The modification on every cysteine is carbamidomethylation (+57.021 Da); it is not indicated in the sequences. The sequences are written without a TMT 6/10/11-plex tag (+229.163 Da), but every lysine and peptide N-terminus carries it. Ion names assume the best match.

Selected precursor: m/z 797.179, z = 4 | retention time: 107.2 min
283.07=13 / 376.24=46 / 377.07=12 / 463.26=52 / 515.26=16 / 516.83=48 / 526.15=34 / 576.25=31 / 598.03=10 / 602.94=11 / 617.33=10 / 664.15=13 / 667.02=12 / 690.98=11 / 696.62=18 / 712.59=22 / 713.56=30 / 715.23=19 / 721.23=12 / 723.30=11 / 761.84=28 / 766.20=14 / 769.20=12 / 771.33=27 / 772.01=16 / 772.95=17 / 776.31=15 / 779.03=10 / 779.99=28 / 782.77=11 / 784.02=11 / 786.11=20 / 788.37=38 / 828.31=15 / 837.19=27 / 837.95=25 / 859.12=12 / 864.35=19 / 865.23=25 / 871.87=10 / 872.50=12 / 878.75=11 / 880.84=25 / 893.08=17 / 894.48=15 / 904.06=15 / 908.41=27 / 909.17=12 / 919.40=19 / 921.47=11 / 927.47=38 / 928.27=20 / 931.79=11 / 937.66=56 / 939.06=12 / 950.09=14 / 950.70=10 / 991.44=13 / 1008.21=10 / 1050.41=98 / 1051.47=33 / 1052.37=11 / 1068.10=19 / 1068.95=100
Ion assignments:
| m/z | ion |
|---|---|
| 376.24 | y1 |
| 463.26 | y2 |
| 576.25 | y3 |
| 723.30 | y4 |
| 690.98 | y10 2+ |
| 927.47 | y14 2+ |
| 991.44 | y15 2+ |
| 1068.95 | y17 2+ |
| 1050.41 | b8 |
| 919.40 | b7-H2O |
| 377.07 | y1 13C |
| 1051.47 | b8 13C |
Top candidate: SGSLEFSIPGQPNDFFPVQVSFISK
Confidence: 99%
Chemical formula: C143[13C]8H227N31[15N]2O42
Theoretical neutral mass: 3184.6850 Da
Matched intensity: 33%
Source protein: Coatomer subunit delta (Arcn1, Q5XJY5)
Position in protein: 451-475
Taxon: Mus musculus
Precursor neutral mass: 3184.687 Da

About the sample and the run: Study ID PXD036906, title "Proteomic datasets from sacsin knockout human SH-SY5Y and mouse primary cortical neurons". The analysed material came from Mus musculus. Protease used: trypsin. The fragments were produced by CID. Low-resolution MS/MS; allow 0.5 m/z on fragment masses.